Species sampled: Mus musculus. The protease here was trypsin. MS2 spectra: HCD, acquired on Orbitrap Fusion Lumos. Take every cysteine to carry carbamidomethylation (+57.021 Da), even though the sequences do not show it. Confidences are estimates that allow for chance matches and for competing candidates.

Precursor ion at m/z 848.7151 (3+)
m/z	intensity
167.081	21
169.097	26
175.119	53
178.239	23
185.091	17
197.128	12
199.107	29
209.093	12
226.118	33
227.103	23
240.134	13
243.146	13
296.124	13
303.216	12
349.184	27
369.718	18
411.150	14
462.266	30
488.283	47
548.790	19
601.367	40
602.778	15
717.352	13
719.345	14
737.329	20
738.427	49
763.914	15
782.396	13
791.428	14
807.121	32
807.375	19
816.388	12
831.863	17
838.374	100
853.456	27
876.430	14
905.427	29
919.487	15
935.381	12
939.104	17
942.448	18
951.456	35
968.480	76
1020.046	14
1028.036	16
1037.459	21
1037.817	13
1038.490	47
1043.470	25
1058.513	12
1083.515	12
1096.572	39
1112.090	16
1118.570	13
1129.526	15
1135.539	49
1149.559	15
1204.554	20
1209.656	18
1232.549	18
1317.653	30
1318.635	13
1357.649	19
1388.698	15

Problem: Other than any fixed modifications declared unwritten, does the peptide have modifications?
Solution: Yes (phosphorylation on S12).

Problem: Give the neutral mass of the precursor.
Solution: 2543.123 Da; that is (m/z − 1.00728) times 3.

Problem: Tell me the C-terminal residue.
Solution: Arginine, written R.

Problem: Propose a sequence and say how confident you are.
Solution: NKQEDLNSEALS[+79.9663]PSITCDLSSR
Conf.: 98%

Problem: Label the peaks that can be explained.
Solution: y(1) (175.119) | y(3) (349.184) | y(4) (462.266) | y(6) (737.329) | y(7) (838.374) | y(8) (951.456) | y(9) (1038.490) | y(10) (1135.539) | b(2) (243.146) | b(10) (1129.526) | y(11)-H3PO4 (1204.554) | y(11)-H3PO4²⁺ (602.778) | y(12)-H3PO4 (1317.653) | y(13)-H3PO4 (1388.698) | b(2)-NH3 (226.118)